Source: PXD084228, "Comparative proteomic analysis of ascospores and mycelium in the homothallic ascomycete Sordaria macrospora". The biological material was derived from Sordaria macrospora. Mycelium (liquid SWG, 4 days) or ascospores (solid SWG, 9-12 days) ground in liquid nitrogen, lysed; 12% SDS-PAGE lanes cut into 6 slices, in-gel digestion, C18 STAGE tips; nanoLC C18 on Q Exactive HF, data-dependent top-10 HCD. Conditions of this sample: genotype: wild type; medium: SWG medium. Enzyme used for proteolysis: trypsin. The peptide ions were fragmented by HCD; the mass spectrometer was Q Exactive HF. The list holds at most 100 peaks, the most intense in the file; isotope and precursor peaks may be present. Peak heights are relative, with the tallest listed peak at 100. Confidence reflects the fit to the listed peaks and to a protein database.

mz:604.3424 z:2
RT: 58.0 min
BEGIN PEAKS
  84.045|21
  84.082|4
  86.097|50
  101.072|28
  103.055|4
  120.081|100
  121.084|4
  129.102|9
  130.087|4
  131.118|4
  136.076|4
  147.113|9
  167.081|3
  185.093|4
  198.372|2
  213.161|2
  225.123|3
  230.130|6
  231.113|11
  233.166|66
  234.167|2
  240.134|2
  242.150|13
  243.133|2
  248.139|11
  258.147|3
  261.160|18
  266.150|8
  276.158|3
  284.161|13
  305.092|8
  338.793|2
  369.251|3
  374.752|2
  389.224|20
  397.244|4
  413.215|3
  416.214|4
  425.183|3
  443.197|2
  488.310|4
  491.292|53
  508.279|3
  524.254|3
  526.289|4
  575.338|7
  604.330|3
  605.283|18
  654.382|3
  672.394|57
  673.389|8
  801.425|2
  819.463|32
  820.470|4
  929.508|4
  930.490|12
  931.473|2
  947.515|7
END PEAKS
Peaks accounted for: 147.11 [y1 +K], 276.16 [y2 +E], 488.31 [y4 +VL], 575.34 [y5 +S], 672.39 [y6 +P], 819.46 [y7 +F], 947.52 [y8 +Q], 261.16 [b2 +FL], 389.22 [b3 +Q], 129.10 [y1-H2O], 130.09 [y1-NH3], 258.15 [y2-H2O], 654.38 [y6-H2O], 929.51 [y8-H2O], 930.49 [y8-NH3], 801.43 [b7-H2O], 233.17 [a2], 167.08 [internal-PS-H2O], 185.09 [internal-PS], 213.16 [internal-VL], 225.12 [internal-LE-H2O], 242.15 [internal-LQ], 243.13 [internal-LE], 266.15 [internal-PSV-H2O], 284.16 [internal-PSV], 397.24 [internal-PSVL], 526.29 [internal-PSVLE], 84.05 [immonium E-H2O], 84.08 [immonium K-NH3], 86.10 [immonium L/I], 101.07 [immonium Q], 120.08 [immonium F], 121.08 [immonium F M+1], 234.17 [a2 M+1], 820.47 [y7 M+1]
Best candidate: FLQFPSVLEK (very strong)
Mods: none
Chemical formula: C59H90N12O15
Calculated mass: 1206.6649 Da
Error: +4.5 ppm
Matched intensity: 77%
Cleavages seen: 7 of 9
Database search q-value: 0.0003
Protein match: ArsA/GET3 Anion-transporting ATPase-like domain-containing protein (SMACR_06616, A0A8S8ZQ68)
Location: 167-176
Order taken from the database: F1-L2, V7-L8